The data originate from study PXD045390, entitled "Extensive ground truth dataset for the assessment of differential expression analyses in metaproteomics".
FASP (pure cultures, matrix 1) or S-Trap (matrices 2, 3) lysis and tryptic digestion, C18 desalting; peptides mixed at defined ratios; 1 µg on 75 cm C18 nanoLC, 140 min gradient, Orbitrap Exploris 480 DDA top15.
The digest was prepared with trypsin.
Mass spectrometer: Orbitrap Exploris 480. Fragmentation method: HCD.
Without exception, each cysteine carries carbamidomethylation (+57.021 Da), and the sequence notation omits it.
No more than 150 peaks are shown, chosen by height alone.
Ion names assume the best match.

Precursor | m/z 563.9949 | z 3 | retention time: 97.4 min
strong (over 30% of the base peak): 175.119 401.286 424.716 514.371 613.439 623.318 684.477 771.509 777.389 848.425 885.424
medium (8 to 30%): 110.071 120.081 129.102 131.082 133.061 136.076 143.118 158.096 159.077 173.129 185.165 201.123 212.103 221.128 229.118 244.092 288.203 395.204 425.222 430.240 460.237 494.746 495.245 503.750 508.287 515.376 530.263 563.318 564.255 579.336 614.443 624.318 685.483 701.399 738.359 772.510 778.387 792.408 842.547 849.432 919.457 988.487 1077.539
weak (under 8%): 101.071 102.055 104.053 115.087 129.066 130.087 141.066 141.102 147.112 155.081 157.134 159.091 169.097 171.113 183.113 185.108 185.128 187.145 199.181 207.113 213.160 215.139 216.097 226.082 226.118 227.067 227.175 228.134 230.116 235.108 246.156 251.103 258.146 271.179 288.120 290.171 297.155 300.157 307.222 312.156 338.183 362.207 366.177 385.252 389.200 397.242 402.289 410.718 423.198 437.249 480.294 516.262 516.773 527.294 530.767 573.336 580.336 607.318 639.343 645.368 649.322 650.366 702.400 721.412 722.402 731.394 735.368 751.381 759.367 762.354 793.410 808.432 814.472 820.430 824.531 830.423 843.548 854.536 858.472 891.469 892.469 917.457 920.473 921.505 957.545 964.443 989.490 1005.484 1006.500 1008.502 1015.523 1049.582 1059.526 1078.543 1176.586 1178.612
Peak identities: {"175.119": "y1", "288.203": "y2", "401.286": "y3", "514.371": "y4", "613.439": "y5", "307.222": "y5^2+", "684.477": "y6", "771.509": "y7", "842.547": "y8", "201.123": "b2", "258.146": "b3", "395.204": "b4", "508.287": "b5", "623.318": "b6", "777.389": "b8", "389.200": "b8^2+", "848.425": "b9", "424.716": "b9^2+", "919.457": "b10", "460.237": "b10^2+", "1006.500": "b11", "503.750": "b11^2+", "1077.539": "b12", "1176.586": "b13", "271.179": "y2-NH3", "824.531": "y8-H2O", "183.113": "b2-H2O", "830.423": "b9-H2O", "988.487": "b11-H2O", "494.746": "b11-H2O^2+", "1059.526": "b12-H2O", "530.263": "b12-H2O^2+", "173.129": "a2", "480.294": "a5", "820.430": "a9", "891.469": "a10", "101.071": "int GA-CO", "129.066": "int GA", "131.082": "int AS-CO", "141.066": "int AS-H2O", "143.118": "int LG-CO", "155.081": "int PG", "159.077": "int AS", "171.113": "int LG", "185.165": "int VI-CO", "199.181": "int II-CO", "213.160": "int VI", "226.118": "int PGA", "227.175": "int II", "229.118": "int ID", "297.155": "int PGAA", "366.177": "int HID", "423.198": "int GHID", "110.071": "immonium H", "402.289": "y3 13C", "495.245": "b11-H2O^2+ 13C", "515.376": "y4 13C", "530.767": "b12-H2O^2+ 13C", "614.443": "y5 13C", "624.318": "b6 13C", "685.483": "y6 13C", "772.510": "y7 13C", "778.387": "b8 13C", "843.548": "y8 13C", "849.432": "b9 13C", "892.469": "a10 13C", "989.490": "b11-H2O 13C", "1078.543": "b12 13C"}
Possible sequences:
1. SLGHIDPGAASAVIILR - near certain
Molecular formula: C75H128N22O22
Calculated mass: 1688.9574 Da
Precursor error: +3.3 ppm
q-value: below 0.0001
Observed mass: 1688.963 Da
Stretches of unproven order: S1-L2, P7-G8